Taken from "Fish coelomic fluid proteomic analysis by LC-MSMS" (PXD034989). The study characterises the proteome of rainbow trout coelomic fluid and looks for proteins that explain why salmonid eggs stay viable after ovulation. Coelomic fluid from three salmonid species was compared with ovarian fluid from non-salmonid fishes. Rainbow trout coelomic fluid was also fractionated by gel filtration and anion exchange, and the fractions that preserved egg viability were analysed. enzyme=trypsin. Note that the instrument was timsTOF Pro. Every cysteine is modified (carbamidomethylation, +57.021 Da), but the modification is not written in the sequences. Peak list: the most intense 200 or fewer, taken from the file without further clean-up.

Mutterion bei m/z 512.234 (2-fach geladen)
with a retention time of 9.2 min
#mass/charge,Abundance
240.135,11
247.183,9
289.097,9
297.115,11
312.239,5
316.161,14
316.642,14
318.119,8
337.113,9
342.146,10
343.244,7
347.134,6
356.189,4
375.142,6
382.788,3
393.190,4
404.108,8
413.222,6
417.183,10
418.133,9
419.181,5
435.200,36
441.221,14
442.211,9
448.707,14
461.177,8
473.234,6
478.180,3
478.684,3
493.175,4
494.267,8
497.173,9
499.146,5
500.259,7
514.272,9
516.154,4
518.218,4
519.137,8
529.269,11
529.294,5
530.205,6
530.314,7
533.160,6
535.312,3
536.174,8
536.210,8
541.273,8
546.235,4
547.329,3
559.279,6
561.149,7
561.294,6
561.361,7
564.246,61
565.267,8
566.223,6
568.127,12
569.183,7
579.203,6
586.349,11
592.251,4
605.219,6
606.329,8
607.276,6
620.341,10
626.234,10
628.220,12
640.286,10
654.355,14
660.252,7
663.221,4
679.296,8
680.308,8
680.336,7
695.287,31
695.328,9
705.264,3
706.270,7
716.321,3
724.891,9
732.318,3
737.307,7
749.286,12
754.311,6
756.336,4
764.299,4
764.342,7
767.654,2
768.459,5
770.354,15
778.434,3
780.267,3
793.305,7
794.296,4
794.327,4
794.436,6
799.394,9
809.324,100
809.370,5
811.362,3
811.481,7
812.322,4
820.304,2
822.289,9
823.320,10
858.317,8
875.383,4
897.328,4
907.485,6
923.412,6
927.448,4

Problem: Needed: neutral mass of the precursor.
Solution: Neutral mass = 2 × (m/z − 1.00728) = 1022.453 Da.

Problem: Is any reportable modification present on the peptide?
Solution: Negative.

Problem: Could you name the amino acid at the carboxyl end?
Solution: K (lysine).

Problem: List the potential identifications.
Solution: TLNMECQK
Confidence: near certain
Close rivals: none

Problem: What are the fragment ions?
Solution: 435.200: y3; 442.211: b4-H2O; 546.235: y4-H2O; 564.246: y4; 695.287: y5; 749.286: b6; 809.324: y6

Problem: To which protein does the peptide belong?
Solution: Sushi domain-containing protein (A0A8C1KIN1, Cyprinus carpio), residues 80 to 87 (shared; other genes: 9).